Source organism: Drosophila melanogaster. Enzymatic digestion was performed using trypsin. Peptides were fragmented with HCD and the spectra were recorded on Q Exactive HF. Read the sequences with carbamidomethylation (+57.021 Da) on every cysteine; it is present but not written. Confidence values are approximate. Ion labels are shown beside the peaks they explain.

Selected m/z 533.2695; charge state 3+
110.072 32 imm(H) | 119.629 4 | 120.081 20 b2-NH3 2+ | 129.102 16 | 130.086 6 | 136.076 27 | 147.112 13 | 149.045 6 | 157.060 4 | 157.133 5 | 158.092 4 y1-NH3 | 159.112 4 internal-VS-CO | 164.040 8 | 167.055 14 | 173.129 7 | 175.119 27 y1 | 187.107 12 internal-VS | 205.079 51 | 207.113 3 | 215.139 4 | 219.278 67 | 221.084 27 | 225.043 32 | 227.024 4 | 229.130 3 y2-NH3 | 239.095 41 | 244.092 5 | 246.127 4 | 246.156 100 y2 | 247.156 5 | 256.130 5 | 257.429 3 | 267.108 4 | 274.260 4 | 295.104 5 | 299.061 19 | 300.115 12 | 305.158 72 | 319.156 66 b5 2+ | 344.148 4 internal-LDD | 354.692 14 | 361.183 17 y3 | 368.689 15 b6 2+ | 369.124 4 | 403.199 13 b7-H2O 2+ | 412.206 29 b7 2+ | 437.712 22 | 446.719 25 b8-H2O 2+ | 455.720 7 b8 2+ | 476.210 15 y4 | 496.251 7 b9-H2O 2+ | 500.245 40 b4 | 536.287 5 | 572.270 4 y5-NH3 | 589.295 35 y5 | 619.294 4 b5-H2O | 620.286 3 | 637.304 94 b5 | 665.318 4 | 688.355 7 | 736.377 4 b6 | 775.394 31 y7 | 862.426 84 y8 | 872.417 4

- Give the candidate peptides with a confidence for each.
  VREDHVSSVLDDAR 0.99